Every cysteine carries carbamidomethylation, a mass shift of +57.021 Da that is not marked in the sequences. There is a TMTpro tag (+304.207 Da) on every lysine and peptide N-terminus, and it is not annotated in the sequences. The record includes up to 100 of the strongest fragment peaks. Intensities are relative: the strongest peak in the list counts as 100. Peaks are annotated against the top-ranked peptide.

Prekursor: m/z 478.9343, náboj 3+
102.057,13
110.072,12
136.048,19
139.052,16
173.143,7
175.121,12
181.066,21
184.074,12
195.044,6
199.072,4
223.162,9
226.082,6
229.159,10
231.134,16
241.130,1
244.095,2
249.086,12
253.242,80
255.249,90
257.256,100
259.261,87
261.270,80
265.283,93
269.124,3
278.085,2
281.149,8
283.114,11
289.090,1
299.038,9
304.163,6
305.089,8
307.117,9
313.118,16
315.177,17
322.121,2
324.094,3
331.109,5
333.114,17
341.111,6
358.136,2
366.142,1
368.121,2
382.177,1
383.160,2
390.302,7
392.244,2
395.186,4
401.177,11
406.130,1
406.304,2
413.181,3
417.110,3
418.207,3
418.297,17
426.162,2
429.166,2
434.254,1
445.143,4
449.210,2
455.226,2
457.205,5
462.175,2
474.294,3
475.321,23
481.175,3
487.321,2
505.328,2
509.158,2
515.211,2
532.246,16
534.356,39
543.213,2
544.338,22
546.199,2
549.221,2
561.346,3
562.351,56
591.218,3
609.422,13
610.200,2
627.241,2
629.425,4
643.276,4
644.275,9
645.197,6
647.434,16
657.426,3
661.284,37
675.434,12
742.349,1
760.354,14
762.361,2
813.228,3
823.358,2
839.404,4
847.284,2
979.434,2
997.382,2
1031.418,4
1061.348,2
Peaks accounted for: b3 562.351 | a3 534.356 | y5 661.284 | b2 475.321 | b3-H2O 544.338 | b1 418.297 | y4 532.246 | y6 760.354 | y1 175.121 | b4 675.434 | y3-NH3 401.177 | y5-NH3 644.275 | a1 390.302 | y2 304.163 | internal-VENN 457.205 | y5-H2O 643.276 | y3 418.207 | b4-H2O 657.426 | internal-ENN 358.136 | y4-NH3 515.211 | y6-H2O 742.349
Likeliest peptide: LGSLVENNER, secure
PTMs: only the fixed ones | Theoretical neutral mass: 1433.7799 Da | Residues the ladder does not order: none

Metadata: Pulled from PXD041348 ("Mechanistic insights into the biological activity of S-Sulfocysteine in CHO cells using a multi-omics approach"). Source organism: Cricetulus griseus. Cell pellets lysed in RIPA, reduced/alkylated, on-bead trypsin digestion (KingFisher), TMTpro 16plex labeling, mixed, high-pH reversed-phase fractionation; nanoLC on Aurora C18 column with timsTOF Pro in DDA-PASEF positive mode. Sample conditions: run type: fraction series; strain: CHO-K1 GS; material: cells; extract: tryptic peptides, high pH reversed-phase fraction; fraction: fraction 2. Proteolysis: trypsin. Spectra were acquired on timsTOF Pro.